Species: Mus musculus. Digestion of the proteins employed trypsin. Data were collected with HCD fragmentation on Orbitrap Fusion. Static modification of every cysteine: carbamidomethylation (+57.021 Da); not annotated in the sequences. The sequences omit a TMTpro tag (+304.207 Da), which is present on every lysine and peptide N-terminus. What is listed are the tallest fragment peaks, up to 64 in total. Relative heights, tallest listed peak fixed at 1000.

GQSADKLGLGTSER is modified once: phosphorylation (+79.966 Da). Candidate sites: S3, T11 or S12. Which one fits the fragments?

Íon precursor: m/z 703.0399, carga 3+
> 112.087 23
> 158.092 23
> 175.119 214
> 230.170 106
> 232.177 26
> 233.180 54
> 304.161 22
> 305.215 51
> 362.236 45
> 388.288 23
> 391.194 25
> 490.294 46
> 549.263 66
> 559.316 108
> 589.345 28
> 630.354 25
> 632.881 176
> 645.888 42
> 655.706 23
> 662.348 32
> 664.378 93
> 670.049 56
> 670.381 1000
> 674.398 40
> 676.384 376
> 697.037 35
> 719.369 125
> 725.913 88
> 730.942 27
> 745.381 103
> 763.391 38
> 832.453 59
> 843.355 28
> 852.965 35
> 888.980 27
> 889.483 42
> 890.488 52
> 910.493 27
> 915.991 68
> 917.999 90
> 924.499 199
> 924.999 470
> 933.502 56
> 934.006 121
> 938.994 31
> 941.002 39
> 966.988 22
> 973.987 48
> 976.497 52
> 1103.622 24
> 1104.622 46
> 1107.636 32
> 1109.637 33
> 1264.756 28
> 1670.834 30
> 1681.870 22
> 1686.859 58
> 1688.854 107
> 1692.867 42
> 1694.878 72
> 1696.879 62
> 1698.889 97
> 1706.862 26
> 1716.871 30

The position is S3, as in GQS[Phospho]ADKLGLGTSER. The ions y9++ at 632.881, y7 at 719.369 and y11++ at 725.913 fit S3 and not T11. There is a fit between y9++ at 632.881, y7 at 719.369 and y11++ at 725.913 and S3, and none between y9++ at 632.881, y7 at 719.369 and y11++ at 725.913 and S12.

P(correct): 99%
Annotation: 175.12 is y1, 304.16 is y2, 391.19 is y3, 549.26 is y5, 662.35 is y6, 719.37 is y7, 832.45 is y8, 1264.76 is y9, 632.88 is y9++, 725.91 is y11++, 362.24 is b1, 490.29 is b2, 843.36 is b5, 158.09 is y1-NH3, 559.32 is b3-H3PO4, 630.35 is b4-H3PO4, 745.38 is b5-H3PO4, 589.35 is b6-H3PO4++, 645.89 is b7-H3PO4++, 674.40 is b8-H3PO4++, 730.94 is b9-H3PO4++, 670.38 is precursor-H3PO4+++, 697.04 is precursor-H2O+++, 112.09 is imm. R-NH3, 305.22 is intact tag